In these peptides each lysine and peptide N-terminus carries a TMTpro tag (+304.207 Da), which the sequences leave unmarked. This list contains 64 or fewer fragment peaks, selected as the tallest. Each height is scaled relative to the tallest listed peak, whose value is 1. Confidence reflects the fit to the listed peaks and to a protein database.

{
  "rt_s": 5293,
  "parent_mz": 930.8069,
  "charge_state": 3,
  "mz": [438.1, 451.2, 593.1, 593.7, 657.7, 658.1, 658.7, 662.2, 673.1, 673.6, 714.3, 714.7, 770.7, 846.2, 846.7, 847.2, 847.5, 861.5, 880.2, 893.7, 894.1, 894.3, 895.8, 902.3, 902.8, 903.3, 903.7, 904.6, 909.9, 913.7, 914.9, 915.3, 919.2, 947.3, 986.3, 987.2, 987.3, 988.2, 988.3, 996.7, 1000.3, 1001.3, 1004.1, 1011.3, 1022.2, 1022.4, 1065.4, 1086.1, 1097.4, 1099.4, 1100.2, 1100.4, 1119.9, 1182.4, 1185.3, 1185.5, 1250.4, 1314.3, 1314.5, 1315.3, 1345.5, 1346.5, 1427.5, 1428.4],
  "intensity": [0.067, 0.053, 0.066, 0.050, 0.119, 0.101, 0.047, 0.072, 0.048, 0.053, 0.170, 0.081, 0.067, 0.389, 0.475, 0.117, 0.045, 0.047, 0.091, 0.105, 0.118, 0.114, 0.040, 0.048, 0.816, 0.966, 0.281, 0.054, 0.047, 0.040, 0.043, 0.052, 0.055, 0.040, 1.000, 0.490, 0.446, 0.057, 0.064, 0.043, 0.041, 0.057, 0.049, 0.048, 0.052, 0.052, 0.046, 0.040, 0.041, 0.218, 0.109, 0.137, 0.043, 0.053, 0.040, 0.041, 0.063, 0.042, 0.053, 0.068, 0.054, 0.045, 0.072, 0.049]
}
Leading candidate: EQQNAFYEILHLPNLN(+0.98)EEQR, unlikely or EQQNAFYEILHLPNLNEEQ(+0.98)R, unlikely or EQQNAFYEILHLPN(+0.98)LNEEQR, unlikely
Neutral mass: 2789.399 Da
Labelled peaks, taking the likeliest candidate:
658.1	y5-H2O
662.2	a3
714.3	b9 2+
903.3	y7
1000.3	y8
1022.4	b6
1185.5	b7
1250.4	y10
1314.5	b8
1427.5	b9
1428.4	b9 13C

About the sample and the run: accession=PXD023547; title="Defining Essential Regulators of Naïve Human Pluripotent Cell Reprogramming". Taxonomy: Homo sapiens. Protein cleavage by trypsin. Measured on Orbitrap Fusion Lumos (CID). Expect fragment mass errors of up to 0.5 m/z.